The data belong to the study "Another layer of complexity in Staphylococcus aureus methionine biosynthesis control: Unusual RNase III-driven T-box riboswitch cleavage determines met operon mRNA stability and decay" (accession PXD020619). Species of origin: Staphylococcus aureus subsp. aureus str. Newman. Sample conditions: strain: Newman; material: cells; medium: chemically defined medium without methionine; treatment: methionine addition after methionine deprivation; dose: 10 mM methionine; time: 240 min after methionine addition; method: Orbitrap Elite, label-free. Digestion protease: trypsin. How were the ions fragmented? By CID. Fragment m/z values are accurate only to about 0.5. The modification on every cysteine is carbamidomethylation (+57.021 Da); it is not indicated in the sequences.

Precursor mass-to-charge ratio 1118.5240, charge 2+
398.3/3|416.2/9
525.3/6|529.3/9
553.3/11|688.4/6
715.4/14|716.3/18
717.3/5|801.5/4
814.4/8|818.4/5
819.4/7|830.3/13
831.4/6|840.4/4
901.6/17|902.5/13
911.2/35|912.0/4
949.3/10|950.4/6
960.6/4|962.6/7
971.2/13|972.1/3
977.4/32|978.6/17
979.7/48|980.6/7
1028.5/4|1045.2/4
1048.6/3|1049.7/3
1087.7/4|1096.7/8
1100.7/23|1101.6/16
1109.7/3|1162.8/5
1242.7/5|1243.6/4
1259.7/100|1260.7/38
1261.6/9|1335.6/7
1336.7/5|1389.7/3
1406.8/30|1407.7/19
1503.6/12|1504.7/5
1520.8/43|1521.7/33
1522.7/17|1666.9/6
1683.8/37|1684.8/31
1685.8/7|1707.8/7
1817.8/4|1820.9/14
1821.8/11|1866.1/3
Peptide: FMHHYNFPNFSVGETGPVR, high, 99%
Monoisotopic mass: 2235.0320 Da | Explained intensity: 75% | Bond coverage: 12 of 18 | Protein: Polyribonucleotide nucleotidyltransferase (pnp, A6QGH3) | Location: 380-398 | Observed mass: 2235.033 Da
Identified fragments: [(398.3, "b3-H2O"), (416.2, "b3"), (525.3, "a4"), (529.3, "y5"), (553.3, "b4"), (688.4, "a5"), (715.4, "y7"), (716.3, "b5"), (717.3, "b5 13C"), (814.4, "y8"), (830.3, "b6"), (831.4, "b6 13C"), (901.6, "y9"), (911.2, "y16^2"), (949.3, "a7"), (960.6, "b7-NH3"), (977.4, "b7"), (978.6, "b7 13C"), (979.7, "y17^2"), (1045.2, "y18^2"), (1048.6, "y10"), (1109.7, "parent-H2O^2"), (1242.7, "y12-NH3"), (1243.6, "y12-NH3 13C"), (1259.7, "y12"), (1260.7, "y12 13C"), (1335.6, "b10"), (1336.7, "b10 13C"), (1389.7, "y13-NH3"), (1406.8, "y13"), (1407.7, "y13 13C"), (1503.6, "b12-H2O"), (1520.8, "y14"), (1666.9, "y15-NH3"), (1683.8, "y15"), (1684.8, "y15 13C"), (1707.8, "b14"), (1820.9, "y16"), (1821.8, "y16 13C")]